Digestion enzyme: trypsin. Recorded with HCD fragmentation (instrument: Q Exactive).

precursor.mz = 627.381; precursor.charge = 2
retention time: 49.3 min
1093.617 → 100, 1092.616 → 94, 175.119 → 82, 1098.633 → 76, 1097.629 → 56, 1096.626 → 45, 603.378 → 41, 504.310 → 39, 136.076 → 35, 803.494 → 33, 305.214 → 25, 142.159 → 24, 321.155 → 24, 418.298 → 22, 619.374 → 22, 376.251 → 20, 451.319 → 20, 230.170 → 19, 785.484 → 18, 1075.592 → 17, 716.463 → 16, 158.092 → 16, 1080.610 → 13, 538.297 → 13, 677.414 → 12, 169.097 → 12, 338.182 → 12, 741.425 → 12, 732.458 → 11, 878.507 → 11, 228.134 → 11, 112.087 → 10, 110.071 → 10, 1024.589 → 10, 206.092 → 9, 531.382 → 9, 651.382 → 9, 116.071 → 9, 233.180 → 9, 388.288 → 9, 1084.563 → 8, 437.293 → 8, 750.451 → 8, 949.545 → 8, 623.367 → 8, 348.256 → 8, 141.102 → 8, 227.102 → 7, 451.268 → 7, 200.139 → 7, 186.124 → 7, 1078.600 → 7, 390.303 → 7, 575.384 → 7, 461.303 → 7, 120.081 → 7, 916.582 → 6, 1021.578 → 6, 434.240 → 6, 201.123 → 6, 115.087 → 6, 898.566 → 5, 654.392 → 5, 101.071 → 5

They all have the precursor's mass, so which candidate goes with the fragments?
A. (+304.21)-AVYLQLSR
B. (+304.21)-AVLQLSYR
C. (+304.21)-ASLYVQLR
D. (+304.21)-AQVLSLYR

D - (+304.21)-AQVLSLYR. The b and y ion matches total 3 for A, 7 for B, 3 for C and 13 for D.

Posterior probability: 0.99
Fragment matches:
* 101.07 = imm(Q)
* 112.09 = imm(R-NH3)
* 136.08 = imm(Y)
* 158.09 = y1-NH3
* 175.12 = y1
* 305.21 = whole tag
* 321.16 = y2-NH3
* 338.18 = y2
* 348.26 = a1
* 376.25 = b1
* 434.24 = y3-NH3
* 451.27 = y3
* 504.31 = b2
* 538.30 = y4
* 575.38 = a3
* 603.38 = b3
* 651.38 = y5
* 716.46 = b4
* 750.45 = y6
* 785.48 = b5-H2O
* 803.49 = b5
* 878.51 = y7
* 898.57 = b6-H2O
* 916.58 = b6